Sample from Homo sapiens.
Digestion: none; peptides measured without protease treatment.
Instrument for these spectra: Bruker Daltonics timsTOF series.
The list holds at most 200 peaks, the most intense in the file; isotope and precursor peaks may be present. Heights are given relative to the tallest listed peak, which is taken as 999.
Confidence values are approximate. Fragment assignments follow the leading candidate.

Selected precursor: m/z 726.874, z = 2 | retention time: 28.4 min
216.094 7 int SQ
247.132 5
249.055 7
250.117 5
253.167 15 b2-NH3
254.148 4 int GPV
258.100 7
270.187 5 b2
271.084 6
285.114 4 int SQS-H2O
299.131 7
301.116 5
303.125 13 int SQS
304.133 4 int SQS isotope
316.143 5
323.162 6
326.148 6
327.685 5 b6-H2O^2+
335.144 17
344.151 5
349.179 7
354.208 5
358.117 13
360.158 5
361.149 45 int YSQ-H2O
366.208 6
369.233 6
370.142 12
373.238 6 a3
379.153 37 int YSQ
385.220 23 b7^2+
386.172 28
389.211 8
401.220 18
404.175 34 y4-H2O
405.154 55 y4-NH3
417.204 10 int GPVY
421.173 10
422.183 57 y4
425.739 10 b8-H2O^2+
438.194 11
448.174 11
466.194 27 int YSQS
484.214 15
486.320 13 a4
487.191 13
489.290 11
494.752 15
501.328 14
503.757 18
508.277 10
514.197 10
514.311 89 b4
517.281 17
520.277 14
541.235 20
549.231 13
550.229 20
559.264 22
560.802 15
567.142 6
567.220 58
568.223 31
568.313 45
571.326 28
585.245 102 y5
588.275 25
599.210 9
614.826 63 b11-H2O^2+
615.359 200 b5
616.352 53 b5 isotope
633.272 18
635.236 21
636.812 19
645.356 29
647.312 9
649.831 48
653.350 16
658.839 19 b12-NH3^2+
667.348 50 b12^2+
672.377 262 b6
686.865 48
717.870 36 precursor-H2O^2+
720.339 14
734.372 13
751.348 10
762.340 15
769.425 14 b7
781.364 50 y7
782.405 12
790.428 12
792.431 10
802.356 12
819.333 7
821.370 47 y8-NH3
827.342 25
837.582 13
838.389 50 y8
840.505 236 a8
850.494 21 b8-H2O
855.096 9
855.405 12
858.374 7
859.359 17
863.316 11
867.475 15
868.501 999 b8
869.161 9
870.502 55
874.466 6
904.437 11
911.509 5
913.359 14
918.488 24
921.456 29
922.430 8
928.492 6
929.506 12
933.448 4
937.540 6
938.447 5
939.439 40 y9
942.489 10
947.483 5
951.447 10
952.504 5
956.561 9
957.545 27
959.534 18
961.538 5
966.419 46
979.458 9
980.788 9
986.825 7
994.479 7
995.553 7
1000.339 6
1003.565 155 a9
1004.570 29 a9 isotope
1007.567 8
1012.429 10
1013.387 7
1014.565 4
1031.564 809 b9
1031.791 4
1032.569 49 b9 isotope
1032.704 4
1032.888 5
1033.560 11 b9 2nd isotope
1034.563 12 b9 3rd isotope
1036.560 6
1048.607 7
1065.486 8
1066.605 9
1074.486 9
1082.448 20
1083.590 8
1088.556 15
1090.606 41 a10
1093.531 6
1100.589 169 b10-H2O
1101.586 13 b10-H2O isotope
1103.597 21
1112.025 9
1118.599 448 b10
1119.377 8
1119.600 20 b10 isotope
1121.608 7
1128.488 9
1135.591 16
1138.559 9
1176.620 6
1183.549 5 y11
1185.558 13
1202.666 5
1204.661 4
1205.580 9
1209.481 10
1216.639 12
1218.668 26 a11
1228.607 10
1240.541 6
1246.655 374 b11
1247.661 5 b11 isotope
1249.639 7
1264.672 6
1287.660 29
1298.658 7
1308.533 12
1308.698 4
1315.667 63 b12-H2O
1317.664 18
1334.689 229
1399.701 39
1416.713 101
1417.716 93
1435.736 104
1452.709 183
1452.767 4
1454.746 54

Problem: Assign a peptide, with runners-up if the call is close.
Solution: {"LRMLTGPVYSQST": "99%"}